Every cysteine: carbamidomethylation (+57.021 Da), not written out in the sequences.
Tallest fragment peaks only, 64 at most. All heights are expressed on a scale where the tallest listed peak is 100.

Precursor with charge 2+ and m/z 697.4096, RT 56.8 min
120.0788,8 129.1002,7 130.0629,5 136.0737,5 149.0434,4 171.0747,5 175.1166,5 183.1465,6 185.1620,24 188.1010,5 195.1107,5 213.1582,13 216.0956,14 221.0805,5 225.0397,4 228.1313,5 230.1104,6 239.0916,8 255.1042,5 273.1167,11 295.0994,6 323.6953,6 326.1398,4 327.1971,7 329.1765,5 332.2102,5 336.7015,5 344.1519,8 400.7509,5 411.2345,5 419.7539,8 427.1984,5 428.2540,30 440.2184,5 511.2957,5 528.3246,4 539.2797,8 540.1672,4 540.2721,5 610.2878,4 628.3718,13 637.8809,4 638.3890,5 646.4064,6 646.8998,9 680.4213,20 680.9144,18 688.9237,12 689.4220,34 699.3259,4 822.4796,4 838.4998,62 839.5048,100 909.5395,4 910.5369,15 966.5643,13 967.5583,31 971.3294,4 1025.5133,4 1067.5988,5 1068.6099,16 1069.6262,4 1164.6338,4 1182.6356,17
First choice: VLNTGAPITVPVGR
Estimated confidence: 0.99
Calculated monoisotopic mass: 1392.8089 Da | Mass error: -3.0 ppm | Intensity explained: 34% | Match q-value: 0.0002 | Measured neutral mass: 1392.805 Da | Order taken from the database: V1-L2, P7-I8, T9-V10, P11-G13
Ions assigned:
m/z 175.1166: y1
m/z 185.1620: a2
m/z 213.1582: b2
m/z 230.1104: TGA internal
m/z 255.1042: NTG-18 internal
m/z 273.1167: NTG internal
m/z 327.1971: b3
m/z 329.1765: LNT internal
m/z 344.1519: NTGA internal
m/z 411.2345: y4-17
m/z 419.7539: y8^2
m/z 428.2540: b4
m/z 539.2797: b6-17
m/z 628.3718: y6
m/z 838.4998: y8
m/z 909.5395: y9
m/z 966.5643: b10
m/z 1067.5988: y11
m/z 1164.6338: y12-17

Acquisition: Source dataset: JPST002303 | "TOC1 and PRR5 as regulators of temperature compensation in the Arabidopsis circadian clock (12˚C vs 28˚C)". The origin of the sample is Arabidopsis thaliana. The protease used was trypsin. The mass spectrometer used was Orbitrap Exploris 480, with HCD as the fragmentation method.